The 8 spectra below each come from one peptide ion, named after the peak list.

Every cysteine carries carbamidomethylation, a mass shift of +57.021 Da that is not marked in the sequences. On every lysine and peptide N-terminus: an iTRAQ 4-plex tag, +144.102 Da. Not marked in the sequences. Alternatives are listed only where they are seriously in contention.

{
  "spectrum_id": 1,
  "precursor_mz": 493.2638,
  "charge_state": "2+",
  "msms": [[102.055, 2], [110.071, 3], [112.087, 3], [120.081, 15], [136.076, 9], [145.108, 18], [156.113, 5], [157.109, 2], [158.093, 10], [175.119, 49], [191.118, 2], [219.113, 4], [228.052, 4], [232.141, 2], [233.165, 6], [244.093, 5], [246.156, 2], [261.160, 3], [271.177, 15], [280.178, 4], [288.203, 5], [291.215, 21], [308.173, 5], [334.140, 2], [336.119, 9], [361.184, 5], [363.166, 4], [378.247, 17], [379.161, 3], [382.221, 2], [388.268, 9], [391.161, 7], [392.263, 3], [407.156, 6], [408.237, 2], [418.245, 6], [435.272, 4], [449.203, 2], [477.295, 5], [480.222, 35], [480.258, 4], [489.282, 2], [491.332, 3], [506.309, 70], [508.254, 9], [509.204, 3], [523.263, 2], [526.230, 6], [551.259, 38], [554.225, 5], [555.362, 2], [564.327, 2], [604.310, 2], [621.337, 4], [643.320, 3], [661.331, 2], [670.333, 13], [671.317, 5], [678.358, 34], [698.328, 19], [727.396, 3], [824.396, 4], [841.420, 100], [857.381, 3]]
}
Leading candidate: YGDAFIR (0.99)
Modifications: only the fixed ones; Formula: C43[13C]3H68N11[15N]O12; Mass error: -2.0 ppm; Matched intensity: 60%
Annotated peaks: {"506.309": "y4", "175.119": "y1", "551.259": "b4", "480.222": "b3", "678.358": "y6", "698.328": "b5", "145.108": "cleaved tag", "120.081": "imm. F", "271.177": "y2-NH3", "670.333": "a5", "158.093": "y1-NH3", "136.076": "imm. Y", "391.161": "int GDAF", "418.245": "y3-NH3", "233.165": "int FI-CO", "244.093": "int GDA", "308.173": "b1", "288.203": "y2", "219.113": "int AF", "280.178": "a1", "621.337": "y5", "435.272": "y3", "261.160": "int FI", "112.087": "imm. R-NH3", "489.282": "y4-NH3", "604.310": "y5-NH3", "334.140": "int DAF", "523.263": "a4", "191.118": "int AF-CO", "661.331": "y6-NH3", "157.109": "y1-H2O"}

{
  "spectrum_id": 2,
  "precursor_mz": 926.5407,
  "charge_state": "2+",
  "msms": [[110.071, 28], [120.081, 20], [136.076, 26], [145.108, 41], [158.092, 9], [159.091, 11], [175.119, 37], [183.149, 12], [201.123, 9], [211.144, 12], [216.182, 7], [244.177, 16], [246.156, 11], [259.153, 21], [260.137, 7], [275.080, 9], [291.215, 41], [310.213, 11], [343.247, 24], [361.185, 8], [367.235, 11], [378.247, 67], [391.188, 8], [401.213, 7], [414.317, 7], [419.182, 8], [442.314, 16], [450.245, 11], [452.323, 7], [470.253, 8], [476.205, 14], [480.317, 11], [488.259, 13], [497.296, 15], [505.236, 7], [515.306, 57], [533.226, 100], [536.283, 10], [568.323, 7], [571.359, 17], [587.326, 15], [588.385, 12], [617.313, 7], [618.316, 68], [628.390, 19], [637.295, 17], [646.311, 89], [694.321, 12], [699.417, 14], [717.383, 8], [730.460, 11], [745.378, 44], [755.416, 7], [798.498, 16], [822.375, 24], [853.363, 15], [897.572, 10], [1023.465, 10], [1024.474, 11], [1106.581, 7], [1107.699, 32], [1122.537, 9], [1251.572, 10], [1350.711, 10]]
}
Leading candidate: NCGGLVPLVGLLHSK (0.99)
Modifications: only the fixed ones; Formula: C77[13C]6H142N22[15N]2O21S; Mass error: +1.3 ppm; Matched intensity: 61%
Annotated peaks: {"533.226": "b4", "646.311": "b5", "618.316": "a5", "378.247": "y2", "515.306": "y3", "745.378": "b6", "145.108": "cleaved tag", "291.215": "y1", "1107.699": "y9", "110.071": "imm. H", "259.153": "b1", "628.390": "y4", "798.498": "y6", "497.296": "y3-H2O", "476.205": "b3", "183.149": "int PL-CO", "211.144": "int PL", "480.317": "int PLVGL", "367.235": "int GLVP", "310.213": "int LVP", "897.572": "y7", "275.080": "int CGG", "419.182": "b2", "391.188": "a2", "717.383": "a6"}

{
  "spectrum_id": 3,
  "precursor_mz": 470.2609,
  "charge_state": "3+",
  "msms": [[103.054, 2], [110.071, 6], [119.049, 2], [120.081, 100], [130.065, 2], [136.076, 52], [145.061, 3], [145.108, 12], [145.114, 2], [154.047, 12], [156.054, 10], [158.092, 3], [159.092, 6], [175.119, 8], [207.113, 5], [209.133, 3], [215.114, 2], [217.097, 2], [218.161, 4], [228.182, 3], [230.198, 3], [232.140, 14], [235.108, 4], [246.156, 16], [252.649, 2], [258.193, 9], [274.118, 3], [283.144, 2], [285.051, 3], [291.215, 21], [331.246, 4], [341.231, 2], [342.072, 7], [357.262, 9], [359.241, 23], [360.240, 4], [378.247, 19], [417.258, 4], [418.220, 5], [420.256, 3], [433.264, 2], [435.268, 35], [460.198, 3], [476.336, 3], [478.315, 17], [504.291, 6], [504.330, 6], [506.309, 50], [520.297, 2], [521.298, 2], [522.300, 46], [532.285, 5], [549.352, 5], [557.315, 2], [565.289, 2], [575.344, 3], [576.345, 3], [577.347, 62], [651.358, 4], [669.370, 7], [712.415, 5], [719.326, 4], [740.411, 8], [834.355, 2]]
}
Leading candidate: TIFAYFSGSK (0.99)
Modifications: only the fixed ones; Formula: C62[13C]6H101N13[15N]2O17; Mass error: -2.4 ppm; Matched intensity: 77%
Annotated peaks: {"120.081": "imm. F", "577.347": "b4", "136.076": "imm. Y", "506.309": "b3", "522.300": "y4", "435.268": "y3", "359.241": "b2", "291.215": "y1", "378.247": "y2", "478.315": "a3", "246.156": "b1", "145.108": "cleaved tag", "740.411": "b5", "669.370": "y5", "504.291": "y4-H2O", "549.352": "a4", "712.415": "a5", "207.113": "int AY-CO", "651.358": "y5-H2O", "331.246": "a2", "417.258": "y3-H2O", "360.240": "y2-H2O", "235.108": "int AY", "218.161": "a1", "145.061": "int SG", "209.133": "y3-H2O++", "252.649": "y4-H2O++", "341.231": "b2-H2O"}

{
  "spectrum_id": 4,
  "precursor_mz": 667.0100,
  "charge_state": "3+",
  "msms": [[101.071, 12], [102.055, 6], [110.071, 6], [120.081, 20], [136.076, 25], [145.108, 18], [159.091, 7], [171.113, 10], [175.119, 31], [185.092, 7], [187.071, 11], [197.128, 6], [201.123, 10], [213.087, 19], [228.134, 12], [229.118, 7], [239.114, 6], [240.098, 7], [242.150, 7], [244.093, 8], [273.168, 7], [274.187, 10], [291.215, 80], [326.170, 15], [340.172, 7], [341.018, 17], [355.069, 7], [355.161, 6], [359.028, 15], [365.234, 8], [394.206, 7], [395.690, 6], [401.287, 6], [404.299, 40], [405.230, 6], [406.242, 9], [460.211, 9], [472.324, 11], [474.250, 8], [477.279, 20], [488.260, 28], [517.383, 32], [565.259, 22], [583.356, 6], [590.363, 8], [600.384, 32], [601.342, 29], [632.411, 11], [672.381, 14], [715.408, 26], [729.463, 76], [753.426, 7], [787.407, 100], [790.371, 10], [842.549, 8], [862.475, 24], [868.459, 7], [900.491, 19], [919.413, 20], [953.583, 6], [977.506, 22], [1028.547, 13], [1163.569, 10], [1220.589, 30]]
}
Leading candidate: LM[Oxidation]CPQEIVDYIADK (0.99)
Modifications: oxidation on M2; Formula: C82[13C]6H143N19[15N]2O27S2; Mass error: +1.8 ppm; Matched intensity: 24%
Annotated peaks: {"291.215": "y1", "136.076": "imm. Y", "565.259": "b3", "919.413": "b6", "477.279": "y3", "145.108": "cleaved tag", "101.071": "imm. Q", "274.187": "y1-NH3", "790.371": "b5", "406.242": "y2", "590.363": "y4", "753.426": "y5", "868.459": "y6", "355.161": "int PQE", "102.055": "imm. E", "405.230": "b2"}

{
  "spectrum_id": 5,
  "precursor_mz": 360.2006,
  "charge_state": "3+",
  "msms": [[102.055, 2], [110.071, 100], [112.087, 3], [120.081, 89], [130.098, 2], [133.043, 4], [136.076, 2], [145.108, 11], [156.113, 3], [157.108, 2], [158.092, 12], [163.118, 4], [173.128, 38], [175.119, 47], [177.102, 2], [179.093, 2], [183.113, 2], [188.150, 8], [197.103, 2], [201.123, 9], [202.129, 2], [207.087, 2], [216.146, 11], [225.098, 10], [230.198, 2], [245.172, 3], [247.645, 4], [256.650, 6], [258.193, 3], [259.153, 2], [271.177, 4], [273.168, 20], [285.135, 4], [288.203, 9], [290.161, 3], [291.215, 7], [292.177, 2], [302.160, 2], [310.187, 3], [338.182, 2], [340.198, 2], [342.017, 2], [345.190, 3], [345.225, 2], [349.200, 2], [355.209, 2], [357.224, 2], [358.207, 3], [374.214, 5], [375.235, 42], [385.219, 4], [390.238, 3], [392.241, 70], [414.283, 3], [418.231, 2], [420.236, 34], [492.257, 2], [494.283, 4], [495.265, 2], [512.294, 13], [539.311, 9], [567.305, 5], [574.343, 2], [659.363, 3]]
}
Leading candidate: AGFFHSIR (0.99)
Modifications: only the fixed ones; Formula: C48[13C]3H75N14[15N]O11; Mass error: -3.9 ppm; Matched intensity: 88%
Annotated peaks: {"110.071": "imm. H", "120.081": "imm. F", "392.241": "a3", "175.119": "y1", "375.235": "y3", "173.128": "int SI-CO", "420.236": "b3", "273.168": "b2", "512.294": "y4", "158.092": "y1-NH3", "216.146": "b1", "145.108": "cleaved tag", "225.098": "int HS", "201.123": "int SI", "539.311": "a4", "288.203": "y2", "188.150": "a1", "256.650": "y4++", "567.305": "b4", "271.177": "y2-NH3", "247.645": "y4-H2O++", "285.135": "int FH", "494.283": "y4-H2O", "112.087": "imm. R-NH3", "659.363": "y5", "245.172": "a2", "358.207": "y3-NH3", "357.224": "y3-H2O", "495.265": "y4-NH3", "338.182": "int HSI", "197.103": "int HS-CO", "183.113": "int SI-H2O", "207.087": "int HS-H2O", "157.108": "y1-H2O"}

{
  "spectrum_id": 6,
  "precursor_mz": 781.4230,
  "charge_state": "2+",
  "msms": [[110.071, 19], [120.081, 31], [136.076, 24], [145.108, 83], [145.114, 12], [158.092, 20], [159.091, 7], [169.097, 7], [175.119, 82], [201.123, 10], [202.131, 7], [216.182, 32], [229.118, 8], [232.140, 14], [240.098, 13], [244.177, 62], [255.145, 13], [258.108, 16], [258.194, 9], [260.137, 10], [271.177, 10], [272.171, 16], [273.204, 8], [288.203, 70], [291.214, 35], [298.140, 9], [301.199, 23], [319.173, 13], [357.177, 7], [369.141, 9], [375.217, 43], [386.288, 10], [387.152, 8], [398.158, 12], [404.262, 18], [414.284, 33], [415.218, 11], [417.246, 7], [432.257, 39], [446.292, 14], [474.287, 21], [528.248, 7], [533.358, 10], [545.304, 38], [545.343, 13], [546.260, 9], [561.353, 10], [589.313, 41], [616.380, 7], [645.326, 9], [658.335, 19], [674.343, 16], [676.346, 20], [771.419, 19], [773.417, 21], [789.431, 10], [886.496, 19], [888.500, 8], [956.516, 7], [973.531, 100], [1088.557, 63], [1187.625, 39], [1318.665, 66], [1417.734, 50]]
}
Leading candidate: VMVDSLVEQEIR (0.99)
Modifications: only the fixed ones; Formula: C64[13C]3H116N17[15N]O22S; Mass error: +0.7 ppm; Matched intensity: 67%
Annotated peaks: {"973.531": "y8", "145.108": "cleaved tag", "175.119": "y1", "288.203": "y2", "1318.665": "y11", "1088.557": "y9", "244.177": "b1", "375.217": "b2", "589.313": "b4", "1187.625": "y10", "545.304": "y4", "216.182": "a1", "474.287": "b3", "773.417": "y6", "158.092": "y1-NH3", "676.346": "b5", "658.335": "b5-H2O", "771.419": "b6-H2O", "886.496": "y7", "674.343": "y5", "258.108": "int EQ", "446.292": "a3", "240.098": "int EQ-H2O", "415.218": "int VDSL", "271.177": "y2-NH3", "789.431": "b6", "201.123": "int SL", "369.141": "int EQE-H2O", "229.118": "int VE", "888.500": "b7", "387.152": "int EQE", "417.246": "y3", "357.177": "int VEQ"}

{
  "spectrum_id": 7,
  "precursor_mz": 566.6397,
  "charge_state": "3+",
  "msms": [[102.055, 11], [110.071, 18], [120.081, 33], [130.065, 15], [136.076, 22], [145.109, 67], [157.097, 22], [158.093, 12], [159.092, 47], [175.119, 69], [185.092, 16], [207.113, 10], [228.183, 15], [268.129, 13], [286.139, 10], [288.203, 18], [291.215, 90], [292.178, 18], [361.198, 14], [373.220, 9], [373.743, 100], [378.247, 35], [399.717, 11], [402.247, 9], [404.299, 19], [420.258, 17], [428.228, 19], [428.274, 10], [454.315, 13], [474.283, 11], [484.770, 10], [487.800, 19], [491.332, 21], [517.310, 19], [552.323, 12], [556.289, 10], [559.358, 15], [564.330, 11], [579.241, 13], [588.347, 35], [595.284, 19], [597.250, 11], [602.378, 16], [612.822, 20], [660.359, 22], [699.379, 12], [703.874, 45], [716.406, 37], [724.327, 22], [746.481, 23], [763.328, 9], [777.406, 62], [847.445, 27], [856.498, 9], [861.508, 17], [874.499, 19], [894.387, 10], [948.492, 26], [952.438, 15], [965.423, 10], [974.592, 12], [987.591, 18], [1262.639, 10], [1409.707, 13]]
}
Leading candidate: FSSEELDKLWR (0.99)
Modifications: only the fixed ones; Formula: C72[13C]6H120N18[15N]2O22; Mass error: -3.3 ppm; Matched intensity: 43%
Annotated peaks: {"373.743": "y4++", "175.119": "y1", "145.109": "cleaved tag", "159.092": "imm. W", "703.874": "y10++", "120.081": "imm. F", "746.481": "y4", "724.327": "b5", "660.359": "y9++", "612.822": "b8++", "595.284": "b4", "487.800": "y6++", "292.178": "b1", "861.508": "y5", "952.438": "b7", "361.198": "y2", "552.323": "y7++", "974.592": "y6", "158.093": "y1-NH3", "474.283": "y3", "102.055": "imm. E"}

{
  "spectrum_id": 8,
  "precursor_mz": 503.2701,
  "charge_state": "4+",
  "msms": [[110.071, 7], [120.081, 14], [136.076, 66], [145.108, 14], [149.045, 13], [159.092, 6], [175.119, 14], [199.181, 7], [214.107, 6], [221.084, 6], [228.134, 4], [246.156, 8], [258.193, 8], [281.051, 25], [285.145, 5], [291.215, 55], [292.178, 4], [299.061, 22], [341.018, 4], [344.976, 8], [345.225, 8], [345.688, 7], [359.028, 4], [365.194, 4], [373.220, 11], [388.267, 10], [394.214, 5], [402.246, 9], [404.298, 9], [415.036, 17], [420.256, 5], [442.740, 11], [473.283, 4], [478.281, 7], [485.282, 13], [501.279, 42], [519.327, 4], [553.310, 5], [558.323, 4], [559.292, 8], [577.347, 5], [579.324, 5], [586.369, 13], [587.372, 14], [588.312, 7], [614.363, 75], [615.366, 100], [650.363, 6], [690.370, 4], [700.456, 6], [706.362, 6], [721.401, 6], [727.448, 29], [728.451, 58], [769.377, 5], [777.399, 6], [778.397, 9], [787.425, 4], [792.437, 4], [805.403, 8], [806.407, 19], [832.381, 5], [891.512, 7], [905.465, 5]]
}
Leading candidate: FWYQMILPPHFDK (0.99)
Modifications: only the fixed ones; Formula: C94[13C]6H140N20[15N]2O20S; Mass error: +1.8 ppm; Matched intensity: 23%
Annotated peaks: {"136.076": "imm. Y", "291.215": "y1", "120.081": "imm. F", "145.108": "cleaved tag", "442.740": "y6++", "110.071": "imm. H", "345.688": "y4++", "159.092": "imm. W", "553.310": "y3", "394.214": "y5++", "769.377": "b4", "787.425": "y5", "690.370": "y4", "292.178": "b1"}

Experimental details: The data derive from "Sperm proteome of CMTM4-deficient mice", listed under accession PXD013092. Sample: Mus musculus. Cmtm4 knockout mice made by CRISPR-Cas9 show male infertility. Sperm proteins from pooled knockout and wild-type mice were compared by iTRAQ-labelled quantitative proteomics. Conditions of this sample: material: sperm; itraq mix: Cmtm4 knockout and wild type. The peptides come from proteins digested with trypsin. MS instrument: Q Exactive.